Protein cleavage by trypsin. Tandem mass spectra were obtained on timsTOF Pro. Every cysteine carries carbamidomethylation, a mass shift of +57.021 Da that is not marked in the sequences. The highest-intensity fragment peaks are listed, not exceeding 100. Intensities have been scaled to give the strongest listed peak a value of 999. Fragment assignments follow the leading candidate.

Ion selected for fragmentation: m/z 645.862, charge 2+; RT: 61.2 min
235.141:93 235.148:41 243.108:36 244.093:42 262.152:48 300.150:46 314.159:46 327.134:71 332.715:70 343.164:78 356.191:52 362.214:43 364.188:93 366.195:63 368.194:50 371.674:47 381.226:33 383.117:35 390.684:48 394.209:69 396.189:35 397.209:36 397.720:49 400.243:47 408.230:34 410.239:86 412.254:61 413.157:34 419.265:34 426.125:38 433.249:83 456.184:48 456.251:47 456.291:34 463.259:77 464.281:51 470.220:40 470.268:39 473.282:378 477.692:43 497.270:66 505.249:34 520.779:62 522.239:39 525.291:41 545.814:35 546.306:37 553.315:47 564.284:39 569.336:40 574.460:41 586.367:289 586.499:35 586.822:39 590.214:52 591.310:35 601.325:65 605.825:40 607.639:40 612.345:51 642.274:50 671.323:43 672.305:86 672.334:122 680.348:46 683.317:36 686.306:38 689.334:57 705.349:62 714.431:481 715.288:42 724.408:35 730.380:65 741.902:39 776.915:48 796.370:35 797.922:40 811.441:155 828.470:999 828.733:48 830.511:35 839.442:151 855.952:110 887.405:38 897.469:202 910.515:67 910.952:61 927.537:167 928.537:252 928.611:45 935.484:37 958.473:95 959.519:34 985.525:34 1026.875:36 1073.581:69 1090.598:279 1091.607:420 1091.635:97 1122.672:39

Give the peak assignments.
356.19 [int. NQL], 364.19 [b(3)], 412.25 [int. LGQL], 456.25 [y(4)-NH3], 463.26 [b(4)], 473.28 [y(4)], 545.81 [y(9)²⁺], 569.34 [y(5)-NH3], 586.37 [y(5)], 586.82 [y(10)-NH3²⁺], 705.35 [b(6)], 714.43 [y(6)], 811.44 [y(7)-NH3], 828.47 [y(7)], 910.52 [y(8)-NH3], 927.54 [y(8)], 985.53 [b(9)-H2O], 1073.58 [y(9)-NH3], 1090.60 [y(9)]

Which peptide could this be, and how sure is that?
TVYVNQLGQLR
Match probability: 0.99
Other contenders: none close

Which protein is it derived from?
Oxysterol-binding protein homolog C354.07c (SPBC354.07c, O43021), residues 169 to 179.